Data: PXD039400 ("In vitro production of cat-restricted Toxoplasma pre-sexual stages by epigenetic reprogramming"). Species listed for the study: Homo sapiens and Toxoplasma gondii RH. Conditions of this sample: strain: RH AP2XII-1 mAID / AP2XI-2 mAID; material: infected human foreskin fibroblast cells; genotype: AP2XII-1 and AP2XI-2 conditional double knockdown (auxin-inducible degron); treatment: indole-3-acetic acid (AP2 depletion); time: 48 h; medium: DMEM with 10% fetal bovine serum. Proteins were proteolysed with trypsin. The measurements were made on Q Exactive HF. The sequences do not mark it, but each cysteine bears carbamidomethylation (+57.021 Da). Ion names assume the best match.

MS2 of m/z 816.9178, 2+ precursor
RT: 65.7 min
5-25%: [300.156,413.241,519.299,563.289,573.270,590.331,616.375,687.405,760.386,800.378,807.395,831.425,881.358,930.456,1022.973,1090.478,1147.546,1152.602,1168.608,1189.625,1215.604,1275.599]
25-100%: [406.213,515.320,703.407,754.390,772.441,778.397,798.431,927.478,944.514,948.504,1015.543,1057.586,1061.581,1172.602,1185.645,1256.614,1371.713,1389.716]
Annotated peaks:
- y5, 515.320
- y6, 616.375
- y7, 687.405
- y8-H2O, 798.431
- y9-NH3, 927.478
- y9, 944.514
- y10, 1057.586
- y11-NH3, 1168.608
- y11, 1185.645
- y13, 1371.713
Best match: FNGEQIQEATPGTLK
Confidence: 99%
Lower-ranked matches: none
Mods: none | Theoretical neutral mass: 1631.8155 Da | Protein's organism: Toxoplasma gondii | Precursor neutral mass: 1631.821 Da